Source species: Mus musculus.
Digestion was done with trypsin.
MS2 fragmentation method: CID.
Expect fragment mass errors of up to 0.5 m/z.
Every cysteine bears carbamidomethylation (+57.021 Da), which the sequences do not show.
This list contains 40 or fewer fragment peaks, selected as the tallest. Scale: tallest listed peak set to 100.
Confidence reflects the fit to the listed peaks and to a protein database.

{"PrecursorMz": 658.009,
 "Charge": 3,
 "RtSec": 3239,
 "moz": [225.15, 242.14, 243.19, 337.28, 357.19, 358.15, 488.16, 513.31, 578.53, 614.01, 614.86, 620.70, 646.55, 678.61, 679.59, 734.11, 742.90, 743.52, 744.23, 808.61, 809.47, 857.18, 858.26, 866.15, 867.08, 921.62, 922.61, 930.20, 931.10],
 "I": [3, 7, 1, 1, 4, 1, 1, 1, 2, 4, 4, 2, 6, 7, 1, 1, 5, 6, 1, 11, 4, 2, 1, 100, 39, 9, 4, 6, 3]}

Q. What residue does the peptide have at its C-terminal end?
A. Lysine, i.e. K.

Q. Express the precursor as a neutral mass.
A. First m/z − 1.00728, then × 3: 1971.005 Da.

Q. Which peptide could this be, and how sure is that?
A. LQDMEEALQQAK(+6)EDLAK(+6) [0.99]

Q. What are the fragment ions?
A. b2-NH3+ at 225.15, b2+ at 242.14, b3+ at 357.19, b3+ isotope at 358.15, y10++ at 578.53, y11++ at 614.01, y12++ at 678.61, y13++ at 742.90, y14++ at 808.61, y15++ at 866.15

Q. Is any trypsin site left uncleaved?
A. Missed cleavages: none.

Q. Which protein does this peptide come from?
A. Keratin, type II cytoskeletal 1b (Krt77, Q6IFZ6), residues 431 to 447.